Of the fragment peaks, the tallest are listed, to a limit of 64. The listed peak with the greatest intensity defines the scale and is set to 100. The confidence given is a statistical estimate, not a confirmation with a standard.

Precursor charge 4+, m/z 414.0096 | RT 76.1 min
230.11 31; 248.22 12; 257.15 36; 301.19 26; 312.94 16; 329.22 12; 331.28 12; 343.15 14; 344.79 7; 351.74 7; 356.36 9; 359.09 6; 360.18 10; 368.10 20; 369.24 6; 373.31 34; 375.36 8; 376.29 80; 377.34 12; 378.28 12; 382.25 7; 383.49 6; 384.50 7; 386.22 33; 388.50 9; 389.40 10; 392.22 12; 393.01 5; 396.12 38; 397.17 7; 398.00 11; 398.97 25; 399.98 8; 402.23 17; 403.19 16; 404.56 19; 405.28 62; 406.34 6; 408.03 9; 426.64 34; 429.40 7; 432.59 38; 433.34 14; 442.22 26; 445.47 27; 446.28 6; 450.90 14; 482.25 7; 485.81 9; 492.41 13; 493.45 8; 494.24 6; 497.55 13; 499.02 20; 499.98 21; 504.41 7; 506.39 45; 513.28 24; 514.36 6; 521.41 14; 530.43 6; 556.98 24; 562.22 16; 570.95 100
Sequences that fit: {"[TMT6plex]-RLLALSQEHK[TMT6plex]": 0.99}
Chemical formula: C68[13C]8H131N19[15N]2O19
Theoretical neutral mass: 1652.0139 Da
Share of listed intensity explained: 39%
Bonds covered: 8 of 9
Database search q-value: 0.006
Species: Mus musculus
Measured neutral mass: 1652.009 Da
Residues whose order the peaks leave open: none
Peak annotations:
257.15: y2++
376.29: y1
377.34: y1 isotope
386.22: b1
398.97: b5++
426.64: b9+++
429.40: y5++
442.22: b6++
482.25: b2-NH3
485.81: y6++
506.39: b7++
513.28: y2
514.36: y2 isotope
521.41: y7++
570.95: b8++

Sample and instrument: Biological source: Mus musculus. The digestion used trypsin. Acquired on Orbitrap Fusion Lumos with CID. Fragments were measured at unit resolution, so match them within 0.5 m/z.